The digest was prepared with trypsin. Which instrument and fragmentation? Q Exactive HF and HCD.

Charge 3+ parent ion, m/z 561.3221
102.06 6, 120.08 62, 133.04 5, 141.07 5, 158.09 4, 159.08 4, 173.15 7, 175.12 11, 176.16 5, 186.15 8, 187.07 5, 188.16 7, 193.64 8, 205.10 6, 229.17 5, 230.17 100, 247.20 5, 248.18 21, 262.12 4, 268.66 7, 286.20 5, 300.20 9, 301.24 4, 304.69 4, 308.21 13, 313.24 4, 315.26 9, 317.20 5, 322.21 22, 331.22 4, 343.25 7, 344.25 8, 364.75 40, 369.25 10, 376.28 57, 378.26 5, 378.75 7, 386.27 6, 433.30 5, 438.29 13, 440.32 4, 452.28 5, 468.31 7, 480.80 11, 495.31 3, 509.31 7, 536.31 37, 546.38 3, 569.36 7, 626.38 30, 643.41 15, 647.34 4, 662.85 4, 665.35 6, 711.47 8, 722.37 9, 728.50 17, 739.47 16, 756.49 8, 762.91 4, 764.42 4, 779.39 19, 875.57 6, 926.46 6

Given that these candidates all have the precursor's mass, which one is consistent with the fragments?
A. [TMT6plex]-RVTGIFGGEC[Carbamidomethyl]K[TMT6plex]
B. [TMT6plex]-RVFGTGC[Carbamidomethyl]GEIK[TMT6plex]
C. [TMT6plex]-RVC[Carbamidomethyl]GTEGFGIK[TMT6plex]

Best fit: A
b and y ion matches: 16 for A, 3 for B and 4 for C.

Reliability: 99%
Peaks accounted for: 102.06 is Imm-E | 120.08 is Imm-F | 133.04 is Imm-C(cam) | 141.07 is internal TG-H2O | 159.08 is internal TG | 187.07 is internal GE | 193.64 is b1 2+ | 205.10 is internal FG | 230.17 is cleaved tag | 262.12 is internal FGG | 268.66 is y2 2+ | 322.21 is b4 2+ | 376.28 is y1 | 378.75 is b5 2+ | 386.27 is b1 | 452.28 is b6 2+ | 468.31 is b2-NH3 | 480.80 is b7 2+ | 509.31 is b8 2+ | 536.31 is y2 | 569.36 is b3-NH3 | 626.38 is b4-NH3 | 643.41 is b4 | 647.34 is y3-H2O | 665.35 is y3 | 722.37 is y4 | 728.50 is a5 | 739.47 is b5-NH3 | 756.49 is b5 | 779.39 is y5 | 926.46 is y6